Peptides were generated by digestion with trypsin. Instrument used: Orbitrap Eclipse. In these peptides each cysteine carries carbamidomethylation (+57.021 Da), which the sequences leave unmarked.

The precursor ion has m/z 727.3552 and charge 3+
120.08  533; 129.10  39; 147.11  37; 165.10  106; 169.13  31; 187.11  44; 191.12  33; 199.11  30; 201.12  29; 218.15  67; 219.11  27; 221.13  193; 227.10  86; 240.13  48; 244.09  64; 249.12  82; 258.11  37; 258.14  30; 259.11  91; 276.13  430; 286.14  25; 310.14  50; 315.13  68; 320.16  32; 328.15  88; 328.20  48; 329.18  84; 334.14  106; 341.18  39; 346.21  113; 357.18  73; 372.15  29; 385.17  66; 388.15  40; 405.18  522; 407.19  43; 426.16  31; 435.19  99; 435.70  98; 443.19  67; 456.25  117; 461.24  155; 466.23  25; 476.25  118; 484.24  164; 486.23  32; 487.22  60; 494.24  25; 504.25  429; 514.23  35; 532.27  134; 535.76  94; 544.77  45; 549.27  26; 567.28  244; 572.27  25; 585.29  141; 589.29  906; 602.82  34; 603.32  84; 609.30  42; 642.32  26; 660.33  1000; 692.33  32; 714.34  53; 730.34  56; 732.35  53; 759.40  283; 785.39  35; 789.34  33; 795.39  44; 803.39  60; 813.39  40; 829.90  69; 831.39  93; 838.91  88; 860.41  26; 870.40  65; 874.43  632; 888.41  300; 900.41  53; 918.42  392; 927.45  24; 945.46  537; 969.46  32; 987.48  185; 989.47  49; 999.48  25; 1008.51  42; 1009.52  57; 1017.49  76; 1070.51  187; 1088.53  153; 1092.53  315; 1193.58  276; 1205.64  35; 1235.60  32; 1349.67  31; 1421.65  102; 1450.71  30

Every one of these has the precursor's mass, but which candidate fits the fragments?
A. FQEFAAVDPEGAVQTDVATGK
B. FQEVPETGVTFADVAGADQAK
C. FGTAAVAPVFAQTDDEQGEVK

Answer: B (FQEVPETGVTFADVAGADQAK). Tally of matched b and y ions: 3 for A, 25 for B and 1 for C.

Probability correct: 0.99
Peak identities:
147.11,y1
218.15,y2
346.21,y3
461.24,y4
532.27,y5
589.29,y6
660.33,y7
759.40,y8
874.43,y9
945.46,y10
1092.53,y11
1193.58,y12
1349.67,y14
1450.71,y15
838.91,y17(2+)
276.13,b2
405.18,b3
504.25,b4
730.34,b6
831.39,b7
888.41,b8
987.48,b9
1088.53,b10
1235.60,b11
1421.65,b13
129.10,y1-18
201.12,y2-17
328.20,y3-18
329.18,y3-17
572.27,y6-17
642.32,y7-18
927.45,y10-18
829.90,y17-18(2+)
259.11,b2-17
388.15,b3-17
486.23,b4-18
487.22,b4-17
870.40,b8-18
969.46,b9-18
1070.51,b10-18
476.25,a4
803.39,a7
860.41,a8
191.12,int. FA-28
199.11,int. PE-28
219.11,int. FA
221.13,int. TF-28
227.10,int. PE
240.13,int. TGV-18
244.09,int. DQ
249.12,int. TF
258.11,int. QE
258.14,int. TGV
286.14,int. ADV
310.14,int. PET-18
315.13,int. ADQ
320.16,int. TFA
328.15,int. PET
334.14,int. FAD
357.18,int. QEV
372.15,int. GADQ
385.17,int. PETG
435.19,int. TFAD
484.24,int. PETGV
585.29,int. PETGVT
120.08,immonium F